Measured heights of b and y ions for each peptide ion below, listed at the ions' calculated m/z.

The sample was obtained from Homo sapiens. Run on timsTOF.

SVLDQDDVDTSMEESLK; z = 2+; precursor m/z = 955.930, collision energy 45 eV
415.219 80 b4
476.271 71 y4
605.314 63 y5
736.355 100 y6
773.331 83 b7
823.387 71 y7
872.400 42 b8
1039.461 34 y9
1138.530 42 y10
1253.557 41 y11
1368.583 34 y12
1496.642 52 y13

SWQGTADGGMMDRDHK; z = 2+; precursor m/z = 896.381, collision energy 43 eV
284.172 100 y2
402.177 78 b3
746.310 79 b7
801.367 11 y6
1046.451 31 y9
1161.478 45 y10
1333.562 97 y12
1390.584 67 y13
1508.589 49 b14

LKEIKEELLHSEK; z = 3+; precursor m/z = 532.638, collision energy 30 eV
276.155 20 y2
363.187 27 y3
371.229 22 b3
428.232 36 y7 2+
492.292 19 b8 2+
500.246 100 y4
548.834 31 b9 2+
556.801 54 y9 2+
612.408 27 b5
613.330 58 y5
613.343 45 y10 2+
660.880 36 b11 2+
677.864 23 y11 2+
726.414 22 y6
741.912 46 y12 2+
855.457 21 y7
870.493 18 b7
983.577 11 b8
984.500 11 y8
1096.661 11 b9
1112.595 3 y9

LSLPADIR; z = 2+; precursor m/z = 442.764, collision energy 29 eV
288.203 34 y2
403.230 51 y3
474.267 50 y4
571.320 65 y5
684.404 100 y6
771.436 22 y7

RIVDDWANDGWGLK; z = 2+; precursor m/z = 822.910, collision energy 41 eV
484.288 72 b4
503.298 46 y4
560.319 100 y5
599.315 68 b5
675.346 50 y6
785.394 52 b6
789.389 42 y7
970.474 50 b8
1046.505 75 y9
1085.501 18 b9
1142.522 37 b10
1161.532 41 y10
1385.623 62 b12
1498.707 37 b13